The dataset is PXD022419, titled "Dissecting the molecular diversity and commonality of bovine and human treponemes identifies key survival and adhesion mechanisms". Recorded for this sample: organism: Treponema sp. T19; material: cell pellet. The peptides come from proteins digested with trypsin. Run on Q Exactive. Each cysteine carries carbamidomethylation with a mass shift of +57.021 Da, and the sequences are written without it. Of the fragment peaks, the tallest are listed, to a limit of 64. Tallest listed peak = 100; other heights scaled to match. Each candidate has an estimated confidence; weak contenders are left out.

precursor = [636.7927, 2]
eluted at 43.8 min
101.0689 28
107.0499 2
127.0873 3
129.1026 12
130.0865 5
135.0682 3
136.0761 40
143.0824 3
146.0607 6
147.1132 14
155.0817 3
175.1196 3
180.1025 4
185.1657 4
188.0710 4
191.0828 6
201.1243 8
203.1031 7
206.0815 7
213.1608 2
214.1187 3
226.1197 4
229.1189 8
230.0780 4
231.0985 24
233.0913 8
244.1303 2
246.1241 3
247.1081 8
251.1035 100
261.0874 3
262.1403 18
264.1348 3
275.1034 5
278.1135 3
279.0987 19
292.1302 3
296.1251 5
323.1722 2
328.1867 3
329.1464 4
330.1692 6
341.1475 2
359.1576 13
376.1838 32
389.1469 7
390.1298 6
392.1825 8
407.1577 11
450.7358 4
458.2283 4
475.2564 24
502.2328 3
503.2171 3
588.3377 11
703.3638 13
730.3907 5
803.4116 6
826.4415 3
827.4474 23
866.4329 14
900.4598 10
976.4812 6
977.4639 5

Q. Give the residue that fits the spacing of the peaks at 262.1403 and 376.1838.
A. Gap 114.0435: asparagine (N), residue mass 114.0429.

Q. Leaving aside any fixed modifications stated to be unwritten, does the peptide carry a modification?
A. No, there is none to report.

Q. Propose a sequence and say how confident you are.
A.
  DYQYDIVNDK, 99%

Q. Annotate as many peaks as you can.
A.
m/z 129.1026: y1-H2O
m/z 130.0865: y1-NH3
m/z 136.0761: imm Y
m/z 147.1132: y1
m/z 185.1657: int. IV-CO
m/z 201.1243: int. DI-CO
m/z 213.1608: int. IV
m/z 214.1187: int. VN
m/z 229.1189: int. DI
m/z 230.0780: int. ND
m/z 244.1303: y2-H2O
m/z 251.1035: a2
m/z 261.0874: b2-H2O
m/z 262.1403: y2
m/z 264.1348: int. YQ-CO
m/z 279.0987: b2
m/z 292.1302: int. YQ
m/z 328.1867: int. DIV
m/z 329.1464: int. VND
m/z 359.1576: y3-NH3
m/z 376.1838: y3
m/z 389.1469: b3-H2O
m/z 390.1298: b3-NH3
m/z 392.1825: int. YDI
m/z 407.1577: b3
m/z 458.2283: y4-NH3
m/z 475.2564: y4
m/z 588.3377: y5
m/z 703.3638: y6
m/z 866.4329: y7
m/z 976.4812: y8-H2O
m/z 977.4639: y8-NH3

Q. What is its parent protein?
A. Large ribosomal subunit protein bL25 (rplY, A0AA87TEQ7, Treponema medium), residues 78 to 87.